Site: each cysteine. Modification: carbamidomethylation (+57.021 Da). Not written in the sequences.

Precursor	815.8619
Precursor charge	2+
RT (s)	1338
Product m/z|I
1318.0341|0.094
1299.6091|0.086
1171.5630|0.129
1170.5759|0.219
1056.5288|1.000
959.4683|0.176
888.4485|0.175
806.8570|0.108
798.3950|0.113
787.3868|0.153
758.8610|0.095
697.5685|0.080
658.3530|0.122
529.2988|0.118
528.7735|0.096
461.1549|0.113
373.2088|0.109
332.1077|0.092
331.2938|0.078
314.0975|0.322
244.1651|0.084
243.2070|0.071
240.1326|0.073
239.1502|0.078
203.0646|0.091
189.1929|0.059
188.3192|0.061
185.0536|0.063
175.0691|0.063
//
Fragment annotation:
373.2088 y3
529.2988 y4
658.3530 y5
787.3868 y6
888.4485 y7
959.4683 y8
1056.5288 y9
528.7735 y9++
1170.5759 y10
1299.6091 y11
203.0646 b2
332.1077 b3
461.1549 b4
185.0536 b2-H2O
314.0975 b3-H2O
175.0691 a2
806.8570 precursor-H2O++
Proposed sequence: DSEENPATEERPEK, 99%
Modifications: none
Chemical formula: C65H103N19O30
Precursor mass error: -1.6 ppm
Bonds covered: 10 of 13
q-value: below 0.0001
Organism: Homo sapiens
Neutral mass: 1629.709 Da

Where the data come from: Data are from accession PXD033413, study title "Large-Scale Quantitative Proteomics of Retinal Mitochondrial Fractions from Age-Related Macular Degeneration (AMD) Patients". The sample was prepared from Homo sapiens. Protein digestion was performed with trypsin. The instrument used was Orbitrap Fusion Lumos.